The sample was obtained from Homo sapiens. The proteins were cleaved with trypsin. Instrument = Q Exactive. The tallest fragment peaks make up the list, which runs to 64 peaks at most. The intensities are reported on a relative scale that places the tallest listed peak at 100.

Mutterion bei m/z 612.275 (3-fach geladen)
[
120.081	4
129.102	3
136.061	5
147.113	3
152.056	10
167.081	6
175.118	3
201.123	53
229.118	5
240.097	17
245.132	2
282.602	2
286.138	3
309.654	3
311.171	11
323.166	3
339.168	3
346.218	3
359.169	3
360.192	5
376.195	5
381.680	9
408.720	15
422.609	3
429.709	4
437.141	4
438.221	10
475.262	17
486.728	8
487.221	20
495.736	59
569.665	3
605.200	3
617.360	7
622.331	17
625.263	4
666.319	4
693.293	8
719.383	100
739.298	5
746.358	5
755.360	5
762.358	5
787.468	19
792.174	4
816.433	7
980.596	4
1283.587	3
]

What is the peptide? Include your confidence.
DLGSHDNLS[Phospho]PPFVNSR
Match confidence: 99%

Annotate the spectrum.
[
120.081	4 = imm F
129.102	3 = unassigned
136.061	5 = unassigned
147.113	3 = unassigned
152.056	10 = unassigned
167.081	6 = unassigned
175.118	3 = y1+
201.123	53 = a2+
229.118	5 = b2+
240.097	17 = unassigned
245.132	2 = unassigned
282.602	2 = unassigned
286.138	3 = b3+
309.654	3 = unassigned
311.171	11 = unassigned
323.166	3 = unassigned
339.168	3 = unassigned
346.218	3 = unassigned
359.169	3 = y3-NH3+
360.192	5 = y6++
376.195	5 = y3+
381.680	9 = unassigned
408.720	15 = y7++
422.609	3 = unassigned
429.709	4 = unassigned
437.141	4 = unassigned
438.221	10 = unassigned
475.262	17 = y4+
486.728	8 = unassigned
487.221	20 = unassigned
495.736	59 = unassigned
569.665	3 = unassigned
605.200	3 = unassigned
617.360	7 = unassigned
622.331	17 = y5+
625.263	4 = b6+
666.319	4 = unassigned
693.293	8 = unassigned
719.383	100 = y6+
739.298	5 = b7+
746.358	5 = unassigned
755.360	5 = unassigned
762.358	5 = unassigned
787.468	19 = unassigned
792.174	4 = unassigned
816.433	7 = y7+
980.596	4 = unassigned
1283.587	3 = unassigned
]

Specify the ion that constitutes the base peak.
m/z 719.383 is y6+: the last 6 residues (PFVNSR), charge 1+.

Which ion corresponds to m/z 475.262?
What appears at m/z 475.262 is y4+, namely the last 4 residues (VNSR), charge 1+.

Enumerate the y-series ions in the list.
y1, y3, y4, y5, y6 and y7.

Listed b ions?
b2, b3, b6 and b7.